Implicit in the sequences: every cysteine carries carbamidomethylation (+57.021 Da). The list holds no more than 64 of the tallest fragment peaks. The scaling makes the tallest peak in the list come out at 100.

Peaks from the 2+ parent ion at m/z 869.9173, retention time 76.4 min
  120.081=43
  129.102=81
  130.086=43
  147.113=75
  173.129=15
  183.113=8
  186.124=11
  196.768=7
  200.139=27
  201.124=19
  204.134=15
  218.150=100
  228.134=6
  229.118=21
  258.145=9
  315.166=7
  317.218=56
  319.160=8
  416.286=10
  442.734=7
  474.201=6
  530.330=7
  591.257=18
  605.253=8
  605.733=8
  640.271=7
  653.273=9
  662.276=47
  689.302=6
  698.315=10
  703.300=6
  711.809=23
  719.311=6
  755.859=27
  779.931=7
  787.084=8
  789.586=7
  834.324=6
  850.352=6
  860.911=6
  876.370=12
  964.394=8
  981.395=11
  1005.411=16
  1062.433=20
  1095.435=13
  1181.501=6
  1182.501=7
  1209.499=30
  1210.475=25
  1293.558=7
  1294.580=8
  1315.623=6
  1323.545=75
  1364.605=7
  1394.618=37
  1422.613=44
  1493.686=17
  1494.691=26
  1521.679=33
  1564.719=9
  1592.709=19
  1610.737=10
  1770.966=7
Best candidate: IDMNMRDEGFNVVAK, firm, 99%
Modified residues: none | Chemical formula: C73H119N21O24S2 | Calculated monoisotopic mass: 1737.8178 Da | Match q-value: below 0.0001 | Protein: Glycogen debranching enzyme (agla, A0A8C4DB78) | Position in protein: 1232-1246 | Taxon: Dicentrarchus labrax
Peak assignments: 147.113 y1, 218.150 y2, 317.218 y3, 416.286 y4, 530.330 y5, 755.859 y13++, 229.118 b2, 474.201 b4, 876.370 b7, 1005.411 b8, 1062.433 b9, 1209.499 b10, 1323.545 b11, 662.276 b11++, 1422.613 b12, 711.809 b12++, 1521.679 b13, 1592.709 b14, 129.102 y1-H2O, 130.086 y1-NH3, 200.139 y2-H2O, 1493.686 y13-NH3, 653.273 b11-H2O++, 703.300 b12-NH3++, 201.124 a2, 1181.501 a10, 1394.618 a12, 1564.719 a14, 860.911 precursor-H2O++, 120.081 immonium F, 1182.501 a10 isotope, 1494.691 y13-NH3 isotope

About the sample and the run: Derived from Dicentrarchus labrax. Recorded for this sample: material: liver; time: 85 days of feeding. Cleavage enzyme: trypsin. Instrument used: Q Exactive.